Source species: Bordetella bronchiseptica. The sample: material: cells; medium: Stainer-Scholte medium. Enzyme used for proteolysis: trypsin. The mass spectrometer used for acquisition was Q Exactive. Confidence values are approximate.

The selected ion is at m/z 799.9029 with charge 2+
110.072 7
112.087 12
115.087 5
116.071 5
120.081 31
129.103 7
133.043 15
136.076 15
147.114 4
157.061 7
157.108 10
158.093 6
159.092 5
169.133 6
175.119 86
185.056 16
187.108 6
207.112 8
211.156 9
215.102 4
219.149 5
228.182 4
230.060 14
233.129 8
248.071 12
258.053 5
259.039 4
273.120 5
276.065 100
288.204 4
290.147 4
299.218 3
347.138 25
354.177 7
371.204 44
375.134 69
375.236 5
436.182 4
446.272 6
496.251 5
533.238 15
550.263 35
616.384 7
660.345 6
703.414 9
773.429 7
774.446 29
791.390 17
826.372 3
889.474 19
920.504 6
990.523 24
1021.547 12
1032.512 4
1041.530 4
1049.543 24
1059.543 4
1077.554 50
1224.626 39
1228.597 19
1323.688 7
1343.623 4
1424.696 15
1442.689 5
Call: RVDAAFLFEPYDR (secure, 99%)
Modifications: none | Calculated monoisotopic mass: 1597.7889 Da | Cleavages seen: 9 of 12 | Taxon: Bordetella bronchiseptica | Observed mass: 1597.791 Da
Peak labels: 175.119 y1, 290.147 y2, 550.263 y4, 826.372 y6, 1228.597 y10, 1343.623 y11, 1442.689 y12, 371.204 b3, 660.345 b6, 773.429 b7, 920.504 b8, 1049.543 b9, 1424.696 b12, 157.108 y1-H2O, 158.093 y1-NH3, 273.120 y2-NH3, 436.182 y3-NH3, 533.238 y4-NH3, 354.177 b3-NH3, 496.251 b5-NH3, 1032.512 b9-NH3, 228.182 a2, 1021.547 a9, 791.390 prec-NH3++, 112.087 R-NH3 immonium, 120.081 F immonium, 136.076 Y immonium